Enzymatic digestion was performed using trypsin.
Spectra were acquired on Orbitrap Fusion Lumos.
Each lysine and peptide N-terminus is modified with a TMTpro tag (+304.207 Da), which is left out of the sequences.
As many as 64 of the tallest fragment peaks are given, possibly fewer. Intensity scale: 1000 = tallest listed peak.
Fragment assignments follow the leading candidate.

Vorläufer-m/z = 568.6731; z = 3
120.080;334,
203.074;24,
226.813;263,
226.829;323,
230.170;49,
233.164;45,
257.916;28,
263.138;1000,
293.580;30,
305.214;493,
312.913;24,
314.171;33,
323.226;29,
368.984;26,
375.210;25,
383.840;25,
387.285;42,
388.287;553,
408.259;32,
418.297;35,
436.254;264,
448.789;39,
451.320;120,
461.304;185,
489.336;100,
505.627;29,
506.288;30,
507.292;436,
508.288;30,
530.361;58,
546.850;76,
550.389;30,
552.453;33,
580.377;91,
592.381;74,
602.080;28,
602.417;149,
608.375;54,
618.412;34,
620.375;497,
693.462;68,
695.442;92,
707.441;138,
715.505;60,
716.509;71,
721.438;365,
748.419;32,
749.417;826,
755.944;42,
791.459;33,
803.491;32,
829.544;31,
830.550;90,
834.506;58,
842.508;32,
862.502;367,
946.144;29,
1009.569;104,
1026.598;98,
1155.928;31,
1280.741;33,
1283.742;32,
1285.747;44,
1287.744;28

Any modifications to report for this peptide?
No modifications to list.

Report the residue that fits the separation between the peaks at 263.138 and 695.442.
The separation is 432.304, consistent with lysine (K) with a TMTpro tag at residue mass 432.302.

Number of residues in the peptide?
It has 9 residues.

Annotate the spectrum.
120.080 is Imm-F, 263.138 is y(2), 305.214 is tag ion, 314.171 is internal-ALE, 408.259 is a(1), 436.254 is b(1), 507.292 is b(2), 530.361 is internal-KP, 580.377 is internal-FK, 592.381 is a(3), 620.375 is b(3), 693.462 is internal-LFK, 695.442 is y(3), 721.438 is b(7) 2+, 749.417 is b(4), 834.506 is a(5), 842.508 is y(4), 862.502 is b(5), 1009.569 is b(6)

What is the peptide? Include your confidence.
MALELFKPF (confident, 99%)

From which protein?
DNA-directed RNA polymerase subunit beta' (rpoC, Q6MJ10), residues 372 to 380.

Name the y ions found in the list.
y2, y3 and y4.

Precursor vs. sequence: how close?
The expected m/z is 568.6732, making the error -0.2 ppm.

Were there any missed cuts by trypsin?
Missed cleavages: none.